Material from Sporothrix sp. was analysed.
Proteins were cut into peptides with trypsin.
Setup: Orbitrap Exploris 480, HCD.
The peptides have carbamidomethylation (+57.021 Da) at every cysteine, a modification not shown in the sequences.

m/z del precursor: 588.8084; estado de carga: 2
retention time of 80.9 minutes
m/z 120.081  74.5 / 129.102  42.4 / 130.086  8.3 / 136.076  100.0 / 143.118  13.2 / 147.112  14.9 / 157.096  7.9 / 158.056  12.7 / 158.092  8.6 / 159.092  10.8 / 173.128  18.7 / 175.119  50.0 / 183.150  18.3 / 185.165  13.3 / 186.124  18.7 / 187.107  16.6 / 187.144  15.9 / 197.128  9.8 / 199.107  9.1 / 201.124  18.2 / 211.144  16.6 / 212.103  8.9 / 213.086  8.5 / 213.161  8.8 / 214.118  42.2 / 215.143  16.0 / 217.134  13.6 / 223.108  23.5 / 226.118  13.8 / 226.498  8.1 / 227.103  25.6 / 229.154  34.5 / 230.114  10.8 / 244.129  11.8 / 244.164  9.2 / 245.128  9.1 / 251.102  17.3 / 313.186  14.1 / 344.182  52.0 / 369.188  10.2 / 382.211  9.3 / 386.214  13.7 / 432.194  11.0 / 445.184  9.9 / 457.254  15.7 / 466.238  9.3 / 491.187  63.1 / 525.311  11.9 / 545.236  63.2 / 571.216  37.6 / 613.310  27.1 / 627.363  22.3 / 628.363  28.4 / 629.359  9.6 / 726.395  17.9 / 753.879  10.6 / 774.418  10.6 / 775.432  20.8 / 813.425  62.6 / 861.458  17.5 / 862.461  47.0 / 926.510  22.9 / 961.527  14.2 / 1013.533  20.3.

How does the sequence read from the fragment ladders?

The precursor has m/z 588.8084 and charge 2+, which gives a neutral mass of 1175.602 Da.

y series read C-terminus first; origin at water plus a proton (19.018):
y1 175.119: +156.101 = R
y3 466.238: +291.119 = maybe Q + Y; order not shown
y4 613.310: +147.072 = F
y5 726.395: +113.085 = L/I
y6 813.425: +87.030 = S
y7 926.510: +113.085 = L/I
y8 1013.533: +87.023 = S
Remainder from the last y ion to MH+: 163.08 = Y

From these steps alone: YSLSLF(291.119 Da)R. L = Leu or Ile.

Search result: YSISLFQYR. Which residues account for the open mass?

291.119 = QY (calculated 291.122)
Its calculated mass is 1175.598 Da, and the precursor gives 1175.602.

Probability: 99%
Explained peaks:
- imm. F, 120.081
- imm. Y, 136.076
- y(1)-NH3, 158.092
- y(1), 175.119
- a(2), 223.108
- b(2), 251.102
- y(3), 466.238
- y(4), 613.310
- y(5), 726.395
- y(6), 813.425
- y(7), 926.510
- y(8), 1013.533